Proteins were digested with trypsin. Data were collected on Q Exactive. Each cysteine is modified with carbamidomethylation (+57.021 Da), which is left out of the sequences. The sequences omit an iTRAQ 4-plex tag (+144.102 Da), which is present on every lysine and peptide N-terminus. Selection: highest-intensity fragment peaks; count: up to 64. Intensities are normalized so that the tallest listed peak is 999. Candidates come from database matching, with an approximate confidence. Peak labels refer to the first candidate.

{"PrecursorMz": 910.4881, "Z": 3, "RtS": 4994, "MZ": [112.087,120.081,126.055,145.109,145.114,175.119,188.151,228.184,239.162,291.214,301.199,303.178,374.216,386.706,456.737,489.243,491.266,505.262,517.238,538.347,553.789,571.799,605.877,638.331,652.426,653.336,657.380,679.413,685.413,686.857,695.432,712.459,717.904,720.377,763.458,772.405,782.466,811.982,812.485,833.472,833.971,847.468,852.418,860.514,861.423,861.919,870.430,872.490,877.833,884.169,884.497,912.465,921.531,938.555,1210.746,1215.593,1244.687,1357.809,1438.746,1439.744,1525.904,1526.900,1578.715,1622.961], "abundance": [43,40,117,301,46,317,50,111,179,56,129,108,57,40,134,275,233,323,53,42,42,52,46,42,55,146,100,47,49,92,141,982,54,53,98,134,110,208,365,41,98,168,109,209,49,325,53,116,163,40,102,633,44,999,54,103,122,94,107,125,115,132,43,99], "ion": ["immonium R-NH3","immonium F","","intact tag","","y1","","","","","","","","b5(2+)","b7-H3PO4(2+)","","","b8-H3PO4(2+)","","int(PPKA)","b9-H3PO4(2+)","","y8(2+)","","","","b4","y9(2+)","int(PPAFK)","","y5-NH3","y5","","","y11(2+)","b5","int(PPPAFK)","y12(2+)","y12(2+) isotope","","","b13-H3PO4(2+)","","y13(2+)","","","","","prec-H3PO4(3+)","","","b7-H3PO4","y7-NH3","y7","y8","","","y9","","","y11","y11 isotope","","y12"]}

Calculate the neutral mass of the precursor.
Evaluating 3 × (m/z − 1.00728) gives 2728.442 Da.

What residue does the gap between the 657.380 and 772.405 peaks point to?
For a gap of 115.025, the match is aspartate (D), with residue mass 115.027.

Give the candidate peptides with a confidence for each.
1. DQLRDAS[Phospho]PPPAFKPEPPKAR (confidence 0.99)

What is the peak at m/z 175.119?
m/z 175.119 is assigned as y1, that is, the last residue (R), charge 1+.

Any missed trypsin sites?
Cleavage was missed after R4 and K18, for a total of 2.

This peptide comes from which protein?
Tight junction protein 2 (Tjp2, Q9Z0U1), residues 962 to 981.